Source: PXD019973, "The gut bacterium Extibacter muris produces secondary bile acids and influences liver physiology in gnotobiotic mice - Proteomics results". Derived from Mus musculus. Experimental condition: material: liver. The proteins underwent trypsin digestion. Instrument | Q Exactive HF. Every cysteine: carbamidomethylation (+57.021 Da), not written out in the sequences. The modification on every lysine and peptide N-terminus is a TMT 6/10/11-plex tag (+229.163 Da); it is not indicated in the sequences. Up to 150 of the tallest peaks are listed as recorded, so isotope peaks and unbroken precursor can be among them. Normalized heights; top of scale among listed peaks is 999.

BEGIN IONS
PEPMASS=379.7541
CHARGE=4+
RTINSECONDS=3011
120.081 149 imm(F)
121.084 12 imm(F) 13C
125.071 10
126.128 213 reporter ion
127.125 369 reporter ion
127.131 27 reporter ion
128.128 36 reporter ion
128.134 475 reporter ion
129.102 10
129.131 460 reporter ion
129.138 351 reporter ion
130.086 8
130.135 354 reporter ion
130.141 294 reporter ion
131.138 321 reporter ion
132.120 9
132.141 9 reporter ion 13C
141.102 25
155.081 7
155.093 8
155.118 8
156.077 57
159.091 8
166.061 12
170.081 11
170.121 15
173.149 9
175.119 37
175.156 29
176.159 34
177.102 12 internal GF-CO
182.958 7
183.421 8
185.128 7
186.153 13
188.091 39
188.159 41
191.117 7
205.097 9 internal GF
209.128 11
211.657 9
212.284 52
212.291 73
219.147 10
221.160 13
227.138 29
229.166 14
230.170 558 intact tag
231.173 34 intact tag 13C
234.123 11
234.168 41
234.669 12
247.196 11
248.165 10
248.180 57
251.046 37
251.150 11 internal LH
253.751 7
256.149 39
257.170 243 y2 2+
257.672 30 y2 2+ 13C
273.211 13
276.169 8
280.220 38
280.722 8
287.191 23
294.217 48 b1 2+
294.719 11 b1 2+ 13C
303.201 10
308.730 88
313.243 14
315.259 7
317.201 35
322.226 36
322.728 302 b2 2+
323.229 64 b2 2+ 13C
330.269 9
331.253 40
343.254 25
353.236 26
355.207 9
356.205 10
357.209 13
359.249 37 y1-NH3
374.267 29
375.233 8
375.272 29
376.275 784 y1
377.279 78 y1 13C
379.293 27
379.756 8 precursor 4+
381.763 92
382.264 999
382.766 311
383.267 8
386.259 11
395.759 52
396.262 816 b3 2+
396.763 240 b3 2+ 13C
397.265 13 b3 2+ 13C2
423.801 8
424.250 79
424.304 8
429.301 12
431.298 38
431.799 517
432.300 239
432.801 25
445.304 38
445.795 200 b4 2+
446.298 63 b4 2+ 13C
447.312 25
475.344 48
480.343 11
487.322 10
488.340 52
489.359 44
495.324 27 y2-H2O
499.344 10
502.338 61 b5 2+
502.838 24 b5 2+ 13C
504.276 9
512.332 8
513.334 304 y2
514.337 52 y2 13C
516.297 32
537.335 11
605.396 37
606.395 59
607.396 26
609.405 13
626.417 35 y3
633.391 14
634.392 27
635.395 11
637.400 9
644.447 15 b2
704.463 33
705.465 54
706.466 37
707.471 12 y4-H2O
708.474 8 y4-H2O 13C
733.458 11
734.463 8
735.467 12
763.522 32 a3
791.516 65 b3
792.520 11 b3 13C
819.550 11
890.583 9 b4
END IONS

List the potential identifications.
KGFVLHK [very high]

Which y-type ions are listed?
y1, y2 and y3.